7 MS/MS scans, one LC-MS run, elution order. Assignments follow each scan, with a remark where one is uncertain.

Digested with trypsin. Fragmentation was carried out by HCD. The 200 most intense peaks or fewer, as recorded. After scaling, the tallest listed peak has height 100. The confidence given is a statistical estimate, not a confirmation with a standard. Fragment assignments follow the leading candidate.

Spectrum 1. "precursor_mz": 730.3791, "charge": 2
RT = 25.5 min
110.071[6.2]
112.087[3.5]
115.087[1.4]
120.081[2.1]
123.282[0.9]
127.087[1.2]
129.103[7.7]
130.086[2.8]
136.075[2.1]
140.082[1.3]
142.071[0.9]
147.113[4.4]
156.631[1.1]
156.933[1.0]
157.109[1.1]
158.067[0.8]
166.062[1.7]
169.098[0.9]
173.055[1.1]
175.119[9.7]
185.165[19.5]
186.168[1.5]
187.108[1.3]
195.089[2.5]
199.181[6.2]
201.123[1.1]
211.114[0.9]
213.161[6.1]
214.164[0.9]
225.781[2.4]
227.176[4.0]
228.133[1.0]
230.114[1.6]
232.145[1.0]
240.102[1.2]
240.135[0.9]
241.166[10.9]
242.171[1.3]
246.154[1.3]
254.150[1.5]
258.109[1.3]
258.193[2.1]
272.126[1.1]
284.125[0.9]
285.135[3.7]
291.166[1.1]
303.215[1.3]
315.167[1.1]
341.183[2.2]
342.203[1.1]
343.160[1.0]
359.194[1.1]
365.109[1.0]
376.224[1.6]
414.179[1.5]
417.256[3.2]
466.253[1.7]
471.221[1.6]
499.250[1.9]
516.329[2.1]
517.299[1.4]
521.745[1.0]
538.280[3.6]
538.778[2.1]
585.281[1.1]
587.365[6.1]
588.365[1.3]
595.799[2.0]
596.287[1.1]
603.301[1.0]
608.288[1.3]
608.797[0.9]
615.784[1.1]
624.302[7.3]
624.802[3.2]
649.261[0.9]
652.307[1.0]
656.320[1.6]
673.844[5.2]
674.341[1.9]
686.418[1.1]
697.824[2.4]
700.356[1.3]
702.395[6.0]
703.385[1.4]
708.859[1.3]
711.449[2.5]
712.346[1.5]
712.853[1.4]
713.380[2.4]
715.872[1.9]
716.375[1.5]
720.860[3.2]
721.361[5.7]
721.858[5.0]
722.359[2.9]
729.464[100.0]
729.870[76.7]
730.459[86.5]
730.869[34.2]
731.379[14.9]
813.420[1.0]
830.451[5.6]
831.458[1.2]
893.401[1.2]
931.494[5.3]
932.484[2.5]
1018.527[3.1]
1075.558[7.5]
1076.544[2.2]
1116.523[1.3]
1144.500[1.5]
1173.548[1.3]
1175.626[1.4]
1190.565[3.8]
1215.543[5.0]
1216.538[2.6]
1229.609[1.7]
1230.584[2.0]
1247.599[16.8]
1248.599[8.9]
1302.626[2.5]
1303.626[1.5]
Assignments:
  112.087 Imm-R-NH3
  157.109 y1-H2O
  173.055 internal GD
  175.119 y1
  185.165 a2
  186.168 a2 iso1
  213.161 b2
  214.164 b2 iso1
  230.114 internal TQ
  272.126 internal VGD
  303.215 y2
  417.256 y3
  466.253 y8++
  516.329 y4
  538.280 y10++
  538.778 y10++ iso1
  587.365 y5
  588.365 y5 iso1
  595.799 y11++
  615.784 y12-NH3++
  624.302 y12++
  624.802 y12++ iso1
  673.844 y13++
  674.341 y13++ iso1
  702.395 y6
  721.361 precursor-H2O++
  721.858 precursor-H2O++ iso1
  722.359 precursor-H2O++ iso2
  813.420 y7-NH3
  830.451 y7
  831.458 y7 iso1
  931.494 y8
  1018.527 y9
  1075.558 y10
  1173.548 y11-NH3
  1190.565 y11
  1229.609 y12-H2O
  1230.584 y12-NH3
  1247.599 y12
  1248.599 y12 iso1
Potential peptides:
* IVGDGSTQDAVNKR [confident, 99%]
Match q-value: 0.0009
Order not shown by the fragments: none

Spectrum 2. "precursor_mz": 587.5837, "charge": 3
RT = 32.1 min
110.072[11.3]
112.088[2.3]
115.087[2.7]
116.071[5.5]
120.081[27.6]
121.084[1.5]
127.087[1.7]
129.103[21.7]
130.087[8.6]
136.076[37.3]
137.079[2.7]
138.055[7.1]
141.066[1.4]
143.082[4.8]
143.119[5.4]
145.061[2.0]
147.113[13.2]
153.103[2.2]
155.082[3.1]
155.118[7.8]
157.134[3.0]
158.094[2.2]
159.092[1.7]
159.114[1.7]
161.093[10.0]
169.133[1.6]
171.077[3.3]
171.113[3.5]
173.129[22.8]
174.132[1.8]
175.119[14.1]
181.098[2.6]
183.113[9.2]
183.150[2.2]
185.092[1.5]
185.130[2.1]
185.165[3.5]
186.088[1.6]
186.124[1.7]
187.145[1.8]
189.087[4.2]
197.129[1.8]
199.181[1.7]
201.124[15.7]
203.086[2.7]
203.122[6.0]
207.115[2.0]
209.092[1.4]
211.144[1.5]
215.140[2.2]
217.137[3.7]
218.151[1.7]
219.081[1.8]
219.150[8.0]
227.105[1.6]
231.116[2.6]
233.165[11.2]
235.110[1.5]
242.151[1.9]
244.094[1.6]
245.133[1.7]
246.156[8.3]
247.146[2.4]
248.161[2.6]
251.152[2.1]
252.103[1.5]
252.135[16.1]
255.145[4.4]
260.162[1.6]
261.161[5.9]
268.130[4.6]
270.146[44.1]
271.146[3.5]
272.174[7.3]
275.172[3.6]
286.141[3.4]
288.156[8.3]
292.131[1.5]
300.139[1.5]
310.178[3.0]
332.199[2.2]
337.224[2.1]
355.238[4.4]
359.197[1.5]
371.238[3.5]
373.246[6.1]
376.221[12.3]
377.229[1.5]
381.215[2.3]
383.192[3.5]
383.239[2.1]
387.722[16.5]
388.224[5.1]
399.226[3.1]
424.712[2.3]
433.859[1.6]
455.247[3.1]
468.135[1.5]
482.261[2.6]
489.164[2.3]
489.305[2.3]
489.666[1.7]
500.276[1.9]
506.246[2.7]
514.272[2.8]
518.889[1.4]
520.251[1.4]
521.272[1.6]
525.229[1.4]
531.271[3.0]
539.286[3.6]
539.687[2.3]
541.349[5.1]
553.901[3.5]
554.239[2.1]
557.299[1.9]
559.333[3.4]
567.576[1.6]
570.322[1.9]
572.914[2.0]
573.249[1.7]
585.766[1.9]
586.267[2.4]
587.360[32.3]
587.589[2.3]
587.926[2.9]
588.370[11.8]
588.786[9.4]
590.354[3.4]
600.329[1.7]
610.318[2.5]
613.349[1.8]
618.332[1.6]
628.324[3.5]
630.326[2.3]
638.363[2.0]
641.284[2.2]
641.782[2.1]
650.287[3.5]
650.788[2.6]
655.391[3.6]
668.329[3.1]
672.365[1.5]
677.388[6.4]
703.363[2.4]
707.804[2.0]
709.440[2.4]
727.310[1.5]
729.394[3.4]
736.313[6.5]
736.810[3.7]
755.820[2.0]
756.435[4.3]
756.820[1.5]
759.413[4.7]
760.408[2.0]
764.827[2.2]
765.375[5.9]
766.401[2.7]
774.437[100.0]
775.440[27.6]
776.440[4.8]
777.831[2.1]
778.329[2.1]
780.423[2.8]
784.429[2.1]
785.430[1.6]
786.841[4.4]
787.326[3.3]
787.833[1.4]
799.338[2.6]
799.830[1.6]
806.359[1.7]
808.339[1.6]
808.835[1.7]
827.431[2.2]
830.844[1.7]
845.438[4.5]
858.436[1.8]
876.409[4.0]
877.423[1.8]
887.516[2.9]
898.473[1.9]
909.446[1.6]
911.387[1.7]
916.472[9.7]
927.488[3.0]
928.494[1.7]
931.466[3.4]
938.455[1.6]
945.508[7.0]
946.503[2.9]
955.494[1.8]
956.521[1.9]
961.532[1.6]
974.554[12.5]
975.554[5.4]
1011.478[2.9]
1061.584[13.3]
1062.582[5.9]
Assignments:
  112.088 Imm-R-NH3
  136.076 Imm-Y
  137.079 Imm-Y iso1
  158.094 y1-NH3
  161.093 a2
  171.077 b2-H2O
  175.119 y1
  186.124 y3++
  189.087 b2
  255.145 y2-NH3
  272.174 y2
  371.238 y3
  531.271 y9++
  541.349 y5
  553.901 y15+++
  554.239 y15+++ iso1
  587.589 precursor+++
  587.926 precursor+++ iso1
  638.363 y6-NH3
  641.284 y11-H2O++
  641.782 y11-H2O++ iso1
  650.287 y11++
  650.788 y11++ iso1
  655.391 y6
  707.804 y12++
  727.310 y13-H2O++
  736.313 y13++
  736.810 y13++ iso1
  777.831 y14-H2O++
  778.329 y14-H2O++ iso1
  784.429 y7
  785.430 y7 iso1
  786.841 y14++
  898.473 y8
Potential peptides:
* TSTGDEAYNENGLVPR with a calcium ion in place of two protons (+37.947 Da); the site is not settled [leaning, 75%]

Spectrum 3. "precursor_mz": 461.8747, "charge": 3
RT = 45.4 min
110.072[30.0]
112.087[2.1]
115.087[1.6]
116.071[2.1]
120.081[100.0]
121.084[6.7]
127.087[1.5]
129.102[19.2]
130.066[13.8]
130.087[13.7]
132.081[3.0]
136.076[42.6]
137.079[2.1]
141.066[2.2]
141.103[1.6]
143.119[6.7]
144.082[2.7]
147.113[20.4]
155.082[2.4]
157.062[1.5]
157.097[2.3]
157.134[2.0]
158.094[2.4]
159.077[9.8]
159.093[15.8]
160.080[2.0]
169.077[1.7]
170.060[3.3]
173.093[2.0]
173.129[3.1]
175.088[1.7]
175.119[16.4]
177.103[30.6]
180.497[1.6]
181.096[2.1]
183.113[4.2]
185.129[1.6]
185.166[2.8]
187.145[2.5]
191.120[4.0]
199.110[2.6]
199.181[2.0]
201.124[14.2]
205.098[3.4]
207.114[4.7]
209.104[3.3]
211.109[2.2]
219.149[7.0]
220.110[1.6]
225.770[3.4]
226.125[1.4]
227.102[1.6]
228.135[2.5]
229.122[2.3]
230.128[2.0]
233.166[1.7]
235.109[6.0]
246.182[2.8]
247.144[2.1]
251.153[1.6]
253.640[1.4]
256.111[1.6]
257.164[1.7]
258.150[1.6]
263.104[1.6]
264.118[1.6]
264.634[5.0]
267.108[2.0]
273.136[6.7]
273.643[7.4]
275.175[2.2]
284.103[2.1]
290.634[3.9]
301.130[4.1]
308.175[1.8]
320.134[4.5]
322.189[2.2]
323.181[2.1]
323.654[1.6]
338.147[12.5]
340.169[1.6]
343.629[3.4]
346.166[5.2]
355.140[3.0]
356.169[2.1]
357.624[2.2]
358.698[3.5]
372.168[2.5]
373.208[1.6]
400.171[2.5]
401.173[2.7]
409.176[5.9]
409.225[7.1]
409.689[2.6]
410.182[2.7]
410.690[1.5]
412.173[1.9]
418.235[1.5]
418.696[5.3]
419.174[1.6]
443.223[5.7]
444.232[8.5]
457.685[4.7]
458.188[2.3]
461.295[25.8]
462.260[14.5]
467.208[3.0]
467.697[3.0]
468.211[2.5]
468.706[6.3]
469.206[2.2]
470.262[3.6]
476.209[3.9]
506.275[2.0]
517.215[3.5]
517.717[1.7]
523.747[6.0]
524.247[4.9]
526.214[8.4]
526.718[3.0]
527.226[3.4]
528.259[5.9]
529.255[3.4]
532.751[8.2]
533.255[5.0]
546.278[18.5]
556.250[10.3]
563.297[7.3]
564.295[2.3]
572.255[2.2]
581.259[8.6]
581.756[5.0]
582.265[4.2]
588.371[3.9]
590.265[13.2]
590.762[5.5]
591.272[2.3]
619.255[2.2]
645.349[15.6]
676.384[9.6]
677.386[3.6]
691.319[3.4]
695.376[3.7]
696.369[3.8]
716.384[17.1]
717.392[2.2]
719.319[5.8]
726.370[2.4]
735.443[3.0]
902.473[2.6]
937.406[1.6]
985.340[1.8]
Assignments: nothing assigned
Potential peptides: none found

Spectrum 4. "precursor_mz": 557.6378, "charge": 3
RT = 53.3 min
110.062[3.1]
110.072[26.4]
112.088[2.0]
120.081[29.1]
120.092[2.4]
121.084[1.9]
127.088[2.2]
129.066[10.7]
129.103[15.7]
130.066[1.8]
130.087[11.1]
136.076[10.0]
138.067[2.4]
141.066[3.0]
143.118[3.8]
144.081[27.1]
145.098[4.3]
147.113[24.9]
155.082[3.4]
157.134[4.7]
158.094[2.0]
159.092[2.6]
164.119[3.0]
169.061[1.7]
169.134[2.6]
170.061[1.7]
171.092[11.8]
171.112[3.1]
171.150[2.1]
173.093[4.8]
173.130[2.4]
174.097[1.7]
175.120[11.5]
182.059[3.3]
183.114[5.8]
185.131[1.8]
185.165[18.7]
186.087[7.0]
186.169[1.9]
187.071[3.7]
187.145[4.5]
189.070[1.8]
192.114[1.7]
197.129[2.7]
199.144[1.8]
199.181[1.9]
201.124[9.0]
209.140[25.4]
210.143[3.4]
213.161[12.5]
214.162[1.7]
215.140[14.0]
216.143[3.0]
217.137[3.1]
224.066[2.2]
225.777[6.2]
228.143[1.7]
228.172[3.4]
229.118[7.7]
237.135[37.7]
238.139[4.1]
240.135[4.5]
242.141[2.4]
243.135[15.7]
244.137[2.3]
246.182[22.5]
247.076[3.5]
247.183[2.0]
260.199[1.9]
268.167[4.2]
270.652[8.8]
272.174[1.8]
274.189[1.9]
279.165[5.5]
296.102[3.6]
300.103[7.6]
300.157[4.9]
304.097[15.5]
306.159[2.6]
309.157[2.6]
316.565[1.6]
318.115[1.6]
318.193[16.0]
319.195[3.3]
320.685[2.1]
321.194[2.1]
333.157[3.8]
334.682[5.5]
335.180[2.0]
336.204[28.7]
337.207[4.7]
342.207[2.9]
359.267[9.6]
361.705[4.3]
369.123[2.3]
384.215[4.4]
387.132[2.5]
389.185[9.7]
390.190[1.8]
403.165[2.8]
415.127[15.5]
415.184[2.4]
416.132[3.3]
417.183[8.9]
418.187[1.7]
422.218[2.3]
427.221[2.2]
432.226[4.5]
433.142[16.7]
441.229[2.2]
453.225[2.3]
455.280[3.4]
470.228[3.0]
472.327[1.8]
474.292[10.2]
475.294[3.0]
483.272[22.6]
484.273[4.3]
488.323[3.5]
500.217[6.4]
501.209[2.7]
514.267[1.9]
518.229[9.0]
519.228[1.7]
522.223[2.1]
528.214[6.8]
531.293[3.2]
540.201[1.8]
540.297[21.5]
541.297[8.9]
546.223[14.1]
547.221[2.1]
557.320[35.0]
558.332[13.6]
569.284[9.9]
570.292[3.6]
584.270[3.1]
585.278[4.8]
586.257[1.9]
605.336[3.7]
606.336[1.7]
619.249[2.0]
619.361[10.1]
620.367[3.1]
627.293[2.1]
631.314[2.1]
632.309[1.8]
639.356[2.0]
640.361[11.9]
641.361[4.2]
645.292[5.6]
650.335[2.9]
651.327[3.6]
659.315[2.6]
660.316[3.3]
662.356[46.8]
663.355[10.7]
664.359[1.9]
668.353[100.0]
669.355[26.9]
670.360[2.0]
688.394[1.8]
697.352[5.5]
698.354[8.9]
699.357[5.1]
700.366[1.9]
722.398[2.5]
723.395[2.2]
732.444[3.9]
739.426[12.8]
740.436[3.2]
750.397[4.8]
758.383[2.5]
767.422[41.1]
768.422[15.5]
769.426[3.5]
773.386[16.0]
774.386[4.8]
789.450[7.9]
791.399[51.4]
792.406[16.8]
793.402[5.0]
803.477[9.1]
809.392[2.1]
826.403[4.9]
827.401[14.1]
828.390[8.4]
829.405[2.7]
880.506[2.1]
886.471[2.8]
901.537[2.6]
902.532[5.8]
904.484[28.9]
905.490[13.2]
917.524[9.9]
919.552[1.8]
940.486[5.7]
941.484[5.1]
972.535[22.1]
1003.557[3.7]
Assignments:
  110.072 Imm-H
  120.081 Imm-F
  121.084 Imm-F iso1
  129.103 y1-H2O
  130.087 y1-NH3
  147.113 y1
  158.094 internal GQ-CO
  169.061 internal EG-H2O
  171.150 internal VV-CO
  185.165 internal VL-CO
  186.087 internal GQ
  186.169 internal VL-CO iso1
  187.071 internal EG
  189.070 internal GM
  199.144 internal VV
  201.124 internal DI-CO
  209.140 a2
  210.143 a2 iso1
  213.161 internal VL
  214.162 internal VL iso1
  215.140 internal LE-CO
  216.143 internal LE-CO iso1
  228.172 y2-H2O
  229.118 internal DI
  237.135 b2
  238.139 b2 iso1
  242.141 b4++
  243.135 internal LE
  244.137 internal LE iso1
  246.182 y2
  247.076 internal MD
  247.183 y2 iso1
  270.652 b5++
  300.103 internal EGM-H2O
  300.157 internal LEG
  304.097 internal GMD
  318.115 internal EGM
  318.193 b3-H2O
  319.195 b3-H2O iso1
  333.157 internal FGQ
  334.682 b6++
  335.180 b6++ iso1
  336.204 b3
  337.207 b3 iso1
  359.267 y3
  384.215 b7++
  417.183 internal GMDI
  418.187 internal GMDI iso1
  432.226 internal VFGQ
  433.142 internal EGMD
  455.280 a4
  474.292 y4
  475.294 y4 iso1
  483.272 b4
  484.273 b4 iso1
  540.297 b5
  541.297 b5 iso1
  605.336 y5
  606.336 y5 iso1
  640.361 a6
  641.361 a6 iso1
  651.327 b6-NH3
  662.356 y6
  663.355 y6 iso1
  664.359 y6 iso2
  668.353 b6
  669.355 b6 iso1
  670.360 b6 iso2
  739.426 a7
  740.436 a7 iso1
  750.397 b7-NH3
  767.422 b7
  768.422 b7 iso1
  769.426 b7 iso2
  773.386 y7-H2O
  774.386 y7-H2O iso1
  791.399 y7
  792.406 y7 iso1
  880.506 b8
  886.471 y8-H2O
  904.484 y8
  905.490 y8 iso1
  1003.557 y9
Potential peptides:
* HVVFGQVLEGMDIVK [leaning, 75%]
* HVVFGQVIEGMDVIK [doubtful, 20%]
Different peptides fit this precursor.

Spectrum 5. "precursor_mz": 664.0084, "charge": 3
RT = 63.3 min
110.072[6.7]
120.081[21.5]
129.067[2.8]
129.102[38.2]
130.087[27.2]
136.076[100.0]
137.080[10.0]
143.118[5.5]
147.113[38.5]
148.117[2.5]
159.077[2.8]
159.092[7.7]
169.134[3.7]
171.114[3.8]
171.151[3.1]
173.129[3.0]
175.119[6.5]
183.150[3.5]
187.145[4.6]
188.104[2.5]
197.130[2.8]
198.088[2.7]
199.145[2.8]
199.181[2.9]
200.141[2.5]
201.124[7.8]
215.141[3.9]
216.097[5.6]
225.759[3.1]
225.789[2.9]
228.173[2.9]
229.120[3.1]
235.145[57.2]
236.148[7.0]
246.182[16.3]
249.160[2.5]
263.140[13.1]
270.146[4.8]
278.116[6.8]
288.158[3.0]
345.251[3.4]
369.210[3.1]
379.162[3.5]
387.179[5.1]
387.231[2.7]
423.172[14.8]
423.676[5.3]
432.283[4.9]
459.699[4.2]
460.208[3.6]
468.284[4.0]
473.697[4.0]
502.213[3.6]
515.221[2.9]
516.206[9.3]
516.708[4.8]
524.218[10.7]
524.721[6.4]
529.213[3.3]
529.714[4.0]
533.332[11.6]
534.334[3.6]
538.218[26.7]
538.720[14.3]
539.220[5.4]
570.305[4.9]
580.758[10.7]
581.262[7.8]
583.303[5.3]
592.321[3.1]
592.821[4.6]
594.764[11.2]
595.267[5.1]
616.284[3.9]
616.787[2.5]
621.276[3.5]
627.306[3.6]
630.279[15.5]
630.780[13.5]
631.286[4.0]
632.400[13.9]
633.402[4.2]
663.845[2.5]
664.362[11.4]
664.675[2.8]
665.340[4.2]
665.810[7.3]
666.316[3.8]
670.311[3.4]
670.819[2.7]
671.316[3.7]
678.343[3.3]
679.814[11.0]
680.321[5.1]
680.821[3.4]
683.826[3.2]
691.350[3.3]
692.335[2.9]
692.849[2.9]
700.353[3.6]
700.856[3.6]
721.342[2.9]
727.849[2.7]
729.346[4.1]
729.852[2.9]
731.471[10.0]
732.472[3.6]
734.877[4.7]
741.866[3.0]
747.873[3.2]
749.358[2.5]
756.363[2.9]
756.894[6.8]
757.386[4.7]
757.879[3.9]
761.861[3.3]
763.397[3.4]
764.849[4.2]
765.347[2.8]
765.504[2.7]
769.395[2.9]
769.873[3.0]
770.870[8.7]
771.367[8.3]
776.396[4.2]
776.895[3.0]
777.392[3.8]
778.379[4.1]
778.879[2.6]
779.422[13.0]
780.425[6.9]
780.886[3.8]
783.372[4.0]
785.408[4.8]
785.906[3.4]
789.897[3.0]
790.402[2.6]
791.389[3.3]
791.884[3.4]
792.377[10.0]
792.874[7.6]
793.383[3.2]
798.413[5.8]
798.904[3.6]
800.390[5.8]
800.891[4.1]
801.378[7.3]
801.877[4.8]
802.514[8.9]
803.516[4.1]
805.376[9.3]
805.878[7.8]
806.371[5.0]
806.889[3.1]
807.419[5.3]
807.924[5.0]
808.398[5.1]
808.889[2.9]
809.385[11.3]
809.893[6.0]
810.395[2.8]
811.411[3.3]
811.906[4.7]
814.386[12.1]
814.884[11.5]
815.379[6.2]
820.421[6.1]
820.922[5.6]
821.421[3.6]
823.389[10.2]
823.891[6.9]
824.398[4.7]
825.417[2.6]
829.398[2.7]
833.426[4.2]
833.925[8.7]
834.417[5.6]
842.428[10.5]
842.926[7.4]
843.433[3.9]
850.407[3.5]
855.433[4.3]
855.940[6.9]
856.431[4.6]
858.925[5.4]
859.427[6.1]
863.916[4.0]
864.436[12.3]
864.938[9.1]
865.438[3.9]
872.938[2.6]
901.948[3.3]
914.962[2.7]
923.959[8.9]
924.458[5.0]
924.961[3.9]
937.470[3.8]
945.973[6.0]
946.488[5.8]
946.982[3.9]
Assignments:
  129.102 y1-H2O
  130.087 y1-NH3
  136.076 Imm-Y
  137.080 Imm-Y iso1
  143.118 internal AV-CO
  147.113 y1
  148.117 y1 iso1
  171.114 internal AV
  171.151 internal VV-CO
  173.129 y3++
  187.145 internal TL-CO
  188.104 internal NT-CO
  197.130 internal TL-H2O
  198.088 internal NT-H2O
  199.145 internal VV
  201.124 internal VT
  215.141 internal TL
  216.097 internal NT
  228.173 y2-H2O
  235.145 a2
  236.148 a2 iso1
  246.182 y2
  263.140 b2
  270.146 internal VTS-H2O
  278.116 internal YN
  288.158 internal VTS
  345.251 y3
  379.162 internal YNT
  432.283 y4
  533.332 y5
  534.334 y5 iso1
  632.400 y6
  633.402 y6 iso1
  691.350 y13-H2O++
  700.353 y13++
  700.856 y13++ iso1
  731.471 y7
  732.472 y7 iso1
  756.894 y14++
  798.413 y15-H2O++
  798.904 y15-NH3++
  802.514 y8
  803.516 y8 iso1
  807.419 y15++
  807.924 y15++ iso1
  855.433 y16-H2O++
  855.940 y16-NH3++
  864.436 y16++
  864.938 y16++ iso1
  865.438 y16++ iso2
  937.470 y17-NH3++
  945.973 y17++
Potential peptides:
* VYNTLTDTELAVVTSVVK plus a potassium ion in place of a proton (+37.956 Da), site not determined [fairly confident, 90%]

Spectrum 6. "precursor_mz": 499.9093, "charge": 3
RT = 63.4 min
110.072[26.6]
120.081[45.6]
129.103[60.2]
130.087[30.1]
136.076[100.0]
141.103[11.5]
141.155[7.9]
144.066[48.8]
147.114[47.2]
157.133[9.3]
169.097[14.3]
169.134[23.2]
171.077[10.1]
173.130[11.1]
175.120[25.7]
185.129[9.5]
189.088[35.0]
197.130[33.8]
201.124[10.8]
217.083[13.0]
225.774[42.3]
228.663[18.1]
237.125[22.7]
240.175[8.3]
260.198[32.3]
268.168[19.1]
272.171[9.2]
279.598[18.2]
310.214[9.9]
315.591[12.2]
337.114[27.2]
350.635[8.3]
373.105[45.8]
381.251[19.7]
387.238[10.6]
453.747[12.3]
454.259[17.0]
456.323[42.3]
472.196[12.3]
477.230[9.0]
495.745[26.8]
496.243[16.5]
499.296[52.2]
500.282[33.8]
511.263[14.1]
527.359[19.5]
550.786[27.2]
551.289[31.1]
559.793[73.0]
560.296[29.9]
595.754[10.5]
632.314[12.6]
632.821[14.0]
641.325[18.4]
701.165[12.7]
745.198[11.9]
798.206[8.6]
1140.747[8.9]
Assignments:
  129.103 y1-H2O
  130.087 y1-NH3
  136.076 Imm-Y
  141.103 internal AP-CO
  147.114 y1
  157.133 internal LA-CO
  169.097 internal AP
  169.134 internal PV-CO
  185.129 internal LA
  189.088 a2
  197.130 internal PV
  217.083 b2
  228.663 y4++
  260.198 y2
  268.168 internal APV
  310.214 internal PVL
  381.251 internal LAPV
  453.747 y8++
  456.323 y4
  511.263 y9++
  527.359 y5
  550.786 y10-H2O++
  551.289 y10-NH3++
  559.793 y10++
  560.296 y10++ iso1
  632.314 y11-H2O++
  632.821 y11-NH3++
  641.325 y11++
  745.198 b6
Potential peptides:
* DTYPDDLLAPVLK, carrying a calcium ion in place of two protons (+37.947 Da) at an undetermined site [fairly confident, 90%]

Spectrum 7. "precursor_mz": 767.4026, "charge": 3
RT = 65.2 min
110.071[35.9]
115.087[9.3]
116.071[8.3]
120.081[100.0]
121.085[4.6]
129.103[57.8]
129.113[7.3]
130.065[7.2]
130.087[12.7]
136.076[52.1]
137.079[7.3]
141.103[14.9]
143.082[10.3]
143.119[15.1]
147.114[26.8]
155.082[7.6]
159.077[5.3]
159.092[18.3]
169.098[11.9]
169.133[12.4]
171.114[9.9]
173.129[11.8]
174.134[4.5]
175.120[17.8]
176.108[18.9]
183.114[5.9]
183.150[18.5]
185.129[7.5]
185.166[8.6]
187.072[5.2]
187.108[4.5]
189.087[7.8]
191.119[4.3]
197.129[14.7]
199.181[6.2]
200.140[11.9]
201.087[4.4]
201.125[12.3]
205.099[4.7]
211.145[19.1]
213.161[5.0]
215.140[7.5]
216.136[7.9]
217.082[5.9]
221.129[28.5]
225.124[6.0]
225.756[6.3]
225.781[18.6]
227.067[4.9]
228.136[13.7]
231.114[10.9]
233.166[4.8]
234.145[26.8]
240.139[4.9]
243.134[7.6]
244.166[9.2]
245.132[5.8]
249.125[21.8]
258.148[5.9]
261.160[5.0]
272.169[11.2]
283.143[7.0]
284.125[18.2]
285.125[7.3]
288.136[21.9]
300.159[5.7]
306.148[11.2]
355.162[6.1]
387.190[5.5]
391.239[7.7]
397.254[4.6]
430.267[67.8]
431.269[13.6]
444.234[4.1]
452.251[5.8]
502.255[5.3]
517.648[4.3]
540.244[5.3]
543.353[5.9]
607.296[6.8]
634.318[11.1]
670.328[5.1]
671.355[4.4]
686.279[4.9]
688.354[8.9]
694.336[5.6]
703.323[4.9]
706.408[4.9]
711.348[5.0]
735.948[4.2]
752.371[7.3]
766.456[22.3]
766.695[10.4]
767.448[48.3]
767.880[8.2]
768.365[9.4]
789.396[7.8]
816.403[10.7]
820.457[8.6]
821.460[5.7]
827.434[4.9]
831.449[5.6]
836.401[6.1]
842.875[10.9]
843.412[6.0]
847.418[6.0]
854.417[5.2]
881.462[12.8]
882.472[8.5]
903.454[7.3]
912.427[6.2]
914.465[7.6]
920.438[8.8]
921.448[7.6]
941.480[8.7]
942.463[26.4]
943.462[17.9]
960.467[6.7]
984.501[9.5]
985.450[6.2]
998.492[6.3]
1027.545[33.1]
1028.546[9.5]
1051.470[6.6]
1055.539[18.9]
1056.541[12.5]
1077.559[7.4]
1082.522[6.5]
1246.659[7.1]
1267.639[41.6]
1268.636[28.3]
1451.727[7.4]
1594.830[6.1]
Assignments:
  120.081 Imm-F
  121.085 Imm-F iso1
  129.103 y1-H2O
  130.087 y1-NH3
  136.076 Imm-Y
  137.079 Imm-Y iso1
  147.114 y1
  216.136 y2-H2O
  221.129 a2
  231.114 b2-H2O
  234.145 y2
  249.125 b2
  288.136 b3-H2O
  306.148 b3
  430.267 y4
  431.269 y4 iso1
  543.353 y5
  634.318 y12++
  706.408 y6
  820.457 y7
  821.460 y7 iso1
  941.480 y18++
  1082.522 y10-NH3
  1267.639 y12
  1268.636 y12 iso1
  1451.727 y14
Potential peptides:
* FTGITSELAIPADAANYIPVSK + a sodium ion in place of a proton (+21.982 Da) (site open) [tentative, 40%]